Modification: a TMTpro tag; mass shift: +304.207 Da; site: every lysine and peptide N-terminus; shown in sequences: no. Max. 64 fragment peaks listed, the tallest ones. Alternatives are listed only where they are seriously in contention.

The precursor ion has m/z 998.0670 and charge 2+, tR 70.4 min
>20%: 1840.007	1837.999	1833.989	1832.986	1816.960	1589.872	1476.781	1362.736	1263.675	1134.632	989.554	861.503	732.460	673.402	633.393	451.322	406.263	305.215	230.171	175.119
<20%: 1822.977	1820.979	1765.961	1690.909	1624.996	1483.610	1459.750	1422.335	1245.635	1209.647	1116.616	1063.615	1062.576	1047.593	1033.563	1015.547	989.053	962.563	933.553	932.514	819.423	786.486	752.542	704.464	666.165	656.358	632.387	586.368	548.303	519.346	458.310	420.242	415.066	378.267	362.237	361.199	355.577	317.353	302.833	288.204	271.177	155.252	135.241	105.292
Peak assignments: y1 at 175.119, y2 at 288.204, y4 at 458.310, y6 at 586.368, y7 at 673.402, y8 at 786.486, y9 at 933.553, y10 at 1047.593, y11 at 1134.632, y12 at 1263.675, y13 at 1362.736, y14 at 1476.781, y15 at 1589.872, b1 at 406.263, b2 at 519.346, b3 at 633.393, b4 at 732.460, b5 at 861.503, b7 at 1062.576, b8 at 1209.647, y2-NH3 at 271.177, y11-H2O at 1116.616, y14-NH3 at 1459.750, b14-NH3 at 1690.909, a1 at 378.267, a4 at 704.464, parent-H2O^2 at 989.053, parent-NH3^2 at 989.554, tag ion at 305.215
Candidate: TLNVESNFISGAGILR, confident
Modified residues: only the fixed ones
Precursor error: +3.7 ppm
Matched intensity: 52%
Organism: Mus musculus
Precursor neutral mass: 1994.119 Da
Probably co-isolated: TYSYLTPDLWK, charge 2, m/z 998.06; its peaks: y1 at 451.322, b3 at 656.358, b4 at 819.423, b5 at 932.514, y5 at 962.563, y6 at 1063.615, b8 at 1245.635

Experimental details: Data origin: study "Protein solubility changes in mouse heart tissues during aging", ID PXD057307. This one is from Mus musculus. Experimental condition: material: heart tissue; fraction: 31. Proteins were subjected to digestion with trypsin. The peptide ions were fragmented by HCD; the mass spectrometer was Q Exactive HF.